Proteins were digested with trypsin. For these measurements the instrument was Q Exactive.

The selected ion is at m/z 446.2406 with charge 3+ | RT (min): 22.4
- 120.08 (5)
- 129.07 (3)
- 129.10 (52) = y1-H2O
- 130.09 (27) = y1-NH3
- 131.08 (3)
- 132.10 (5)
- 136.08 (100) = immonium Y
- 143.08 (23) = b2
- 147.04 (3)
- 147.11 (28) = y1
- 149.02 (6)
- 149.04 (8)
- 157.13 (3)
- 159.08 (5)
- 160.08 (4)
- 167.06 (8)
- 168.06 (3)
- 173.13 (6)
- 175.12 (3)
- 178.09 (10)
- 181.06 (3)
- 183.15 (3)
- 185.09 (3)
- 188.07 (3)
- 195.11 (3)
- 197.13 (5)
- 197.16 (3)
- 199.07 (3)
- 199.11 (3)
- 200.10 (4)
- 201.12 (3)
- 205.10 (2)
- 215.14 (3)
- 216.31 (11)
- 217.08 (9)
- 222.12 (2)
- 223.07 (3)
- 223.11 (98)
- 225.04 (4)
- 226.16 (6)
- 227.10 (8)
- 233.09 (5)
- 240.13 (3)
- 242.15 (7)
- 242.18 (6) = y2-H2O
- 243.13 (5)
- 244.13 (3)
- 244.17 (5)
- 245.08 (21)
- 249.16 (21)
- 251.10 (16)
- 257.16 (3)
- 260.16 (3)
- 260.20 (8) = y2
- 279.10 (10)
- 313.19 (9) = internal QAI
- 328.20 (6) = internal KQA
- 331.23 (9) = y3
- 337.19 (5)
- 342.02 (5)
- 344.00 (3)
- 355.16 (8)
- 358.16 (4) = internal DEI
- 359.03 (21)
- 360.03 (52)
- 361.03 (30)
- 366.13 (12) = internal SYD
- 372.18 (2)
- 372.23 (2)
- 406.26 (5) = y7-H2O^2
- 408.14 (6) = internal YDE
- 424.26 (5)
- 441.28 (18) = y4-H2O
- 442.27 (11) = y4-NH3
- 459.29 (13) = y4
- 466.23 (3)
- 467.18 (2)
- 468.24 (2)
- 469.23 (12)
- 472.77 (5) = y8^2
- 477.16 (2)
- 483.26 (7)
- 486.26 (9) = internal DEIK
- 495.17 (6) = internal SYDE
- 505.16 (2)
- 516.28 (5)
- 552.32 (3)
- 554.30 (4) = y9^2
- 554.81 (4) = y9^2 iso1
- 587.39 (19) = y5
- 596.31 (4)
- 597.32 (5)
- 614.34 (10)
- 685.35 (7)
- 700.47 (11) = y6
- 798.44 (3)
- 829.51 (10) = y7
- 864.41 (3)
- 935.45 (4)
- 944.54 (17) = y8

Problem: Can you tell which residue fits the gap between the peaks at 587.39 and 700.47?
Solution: Gap 113.08: leucine or isoleucine (L/I), residue mass 113.08.

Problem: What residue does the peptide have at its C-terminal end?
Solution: Lysine, i.e. K.

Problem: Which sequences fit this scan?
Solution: AASYDEIKQAIK 0.99

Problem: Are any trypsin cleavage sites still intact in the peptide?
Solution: The peptide has 1, after K8.

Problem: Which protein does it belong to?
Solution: Glyceraldehyde-3-phosphate dehydrogenase (AA0117_g4733, A0A4Q4NLH0, Alternaria alternata), residues 290 to 301 (not unique: other genes encoding it, 1).

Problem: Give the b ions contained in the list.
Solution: b2.

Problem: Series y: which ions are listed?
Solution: y1, y2, y3, y4, y5, y6, y7, y8 and y9.